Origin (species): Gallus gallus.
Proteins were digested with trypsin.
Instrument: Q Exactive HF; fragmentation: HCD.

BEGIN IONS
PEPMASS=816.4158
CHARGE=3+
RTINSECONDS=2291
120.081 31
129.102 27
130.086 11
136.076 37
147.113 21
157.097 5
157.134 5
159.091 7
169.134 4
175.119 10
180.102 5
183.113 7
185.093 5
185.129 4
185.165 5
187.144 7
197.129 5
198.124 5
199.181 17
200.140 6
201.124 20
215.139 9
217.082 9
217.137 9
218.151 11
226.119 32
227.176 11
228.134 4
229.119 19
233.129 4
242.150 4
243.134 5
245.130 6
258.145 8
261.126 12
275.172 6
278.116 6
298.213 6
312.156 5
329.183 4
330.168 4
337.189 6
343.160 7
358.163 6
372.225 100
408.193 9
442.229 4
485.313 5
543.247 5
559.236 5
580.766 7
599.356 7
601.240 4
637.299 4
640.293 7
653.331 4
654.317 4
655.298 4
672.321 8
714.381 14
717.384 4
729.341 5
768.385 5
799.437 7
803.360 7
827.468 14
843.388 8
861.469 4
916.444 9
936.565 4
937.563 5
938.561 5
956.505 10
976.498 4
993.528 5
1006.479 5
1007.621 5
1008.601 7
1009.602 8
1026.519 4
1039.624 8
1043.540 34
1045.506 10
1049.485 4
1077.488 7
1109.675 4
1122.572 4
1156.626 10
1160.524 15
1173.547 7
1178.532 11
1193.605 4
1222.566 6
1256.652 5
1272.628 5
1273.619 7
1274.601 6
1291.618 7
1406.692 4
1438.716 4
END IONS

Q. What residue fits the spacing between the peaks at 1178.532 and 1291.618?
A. Difference 113.086, in line with leucine or isoleucine (L/I) (residue mass 113.084).

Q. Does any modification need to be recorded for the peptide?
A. None to report.

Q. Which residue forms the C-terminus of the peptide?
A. Lysine (K).

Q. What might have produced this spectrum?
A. IDEENKNYATLISELDNIPQK
Assignment confidence: 0.99

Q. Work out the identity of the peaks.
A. y_1 at 147.113, y_2 at 275.172, y_3 at 372.225, y_4 at 485.313, y_5 at 599.356, y_6 at 714.381, y_7 at 827.468, y_8 at 956.505, y_9 at 1043.540, y_10 at 1156.626, b_2 at 229.119, b_3 at 358.163, b_6 at 729.341, b_7 at 843.388, b_9 at 1077.488, b_10 at 1178.532, b_11 at 1291.618, y_1-H2O at 129.102, y_1-NH3 at 130.086, y_2-NH3 at 258.145, y_9-NH3 at 1026.519, b_10-H2O at 1160.524, b_10-H2O 2+ at 580.766, b_11-H2O at 1273.619, b_11-NH3 at 1274.601, b_16-NH3 2+ at 916.444, a_2 at 201.124, a_3 at 330.168, internal TL-CO at 187.144, internal TL-H2O at 197.129, internal PQ-CO at 198.124, internal LI-CO at 199.181, internal NI-CO at 200.140, internal TL at 215.139, internal SE at 217.082, internal PQ at 226.119, internal LI at 227.176, internal NI at 228.134, internal EL at 243.134, internal NY at 278.116, internal LDN at 343.160, immonium Y at 136.076

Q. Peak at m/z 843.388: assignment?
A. The ion observed at m/z 843.388 is b_7. It represents the first 7 residues (IDEENKN), charge 1+.

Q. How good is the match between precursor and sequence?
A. A theoretical m/z of 816.4149 puts the error at +1.2 ppm.

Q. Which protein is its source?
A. Carbonic anhydrase 4 (CA4, A0A8V1AKN8), residues 189 to 209.